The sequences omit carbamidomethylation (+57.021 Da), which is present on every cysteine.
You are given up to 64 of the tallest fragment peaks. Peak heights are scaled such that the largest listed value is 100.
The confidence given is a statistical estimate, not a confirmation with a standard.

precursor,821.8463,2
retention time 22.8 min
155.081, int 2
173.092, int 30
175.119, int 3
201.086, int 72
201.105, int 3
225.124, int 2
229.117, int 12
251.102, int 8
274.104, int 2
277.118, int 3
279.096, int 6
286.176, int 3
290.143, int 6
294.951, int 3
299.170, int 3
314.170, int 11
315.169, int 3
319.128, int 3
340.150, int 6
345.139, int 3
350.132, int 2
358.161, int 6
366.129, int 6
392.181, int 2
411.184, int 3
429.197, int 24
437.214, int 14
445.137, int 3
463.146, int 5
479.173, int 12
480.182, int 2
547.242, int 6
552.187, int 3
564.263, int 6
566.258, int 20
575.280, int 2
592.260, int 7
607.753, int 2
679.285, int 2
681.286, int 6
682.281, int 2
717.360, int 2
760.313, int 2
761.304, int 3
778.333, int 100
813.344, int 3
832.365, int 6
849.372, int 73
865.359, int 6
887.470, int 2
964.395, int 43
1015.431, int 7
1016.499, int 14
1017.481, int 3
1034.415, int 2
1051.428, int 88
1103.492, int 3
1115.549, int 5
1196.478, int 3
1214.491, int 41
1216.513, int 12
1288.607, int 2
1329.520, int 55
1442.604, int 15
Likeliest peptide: AEIDYSDAPDEFRD - confident, 99%
Modifications: none; Molecular formula: C70H99N17O29; Calculated monoisotopic mass: 1641.6795 Da; Precursor error: -0.9 ppm; Share of listed intensity explained: 85%; Cleavages seen: 11 of 13; Species: Homo sapiens; Observed mass: 1641.678 Da; Stretches of unproven order: A1-E2, R13-D14
Identified fragments:
- 290.14: y2
- 437.21: y3
- 566.26: y4
- 681.29: y5
- 778.33: y6
- 849.37: y7
- 964.40: y8
- 1051.43: y9
- 1214.49: y10
- 607.75: y10^2
- 1329.52: y11
- 1442.60: y12
- 201.09: b2
- 314.17: b3
- 429.20: b4
- 592.26: b5
- 679.29: b6
- 865.36: b8
- 761.30: y6-17
- 1034.42: y9-17
- 1196.48: y10-18
- 411.18: b4-18
- 173.09: a2
- 286.18: a3
- 564.26: a5
- 229.12: internal-ID
- 251.10: internal-YS
- 274.10: internal-SDA
- 277.12: internal-EF
- 279.10: internal-DY
- 340.15: internal-EID-18
- 358.16: internal-EID
- 366.13: internal-DYS
- 392.18: internal-IDY

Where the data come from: Taxon: Homo sapiens. Fragmented using HCD.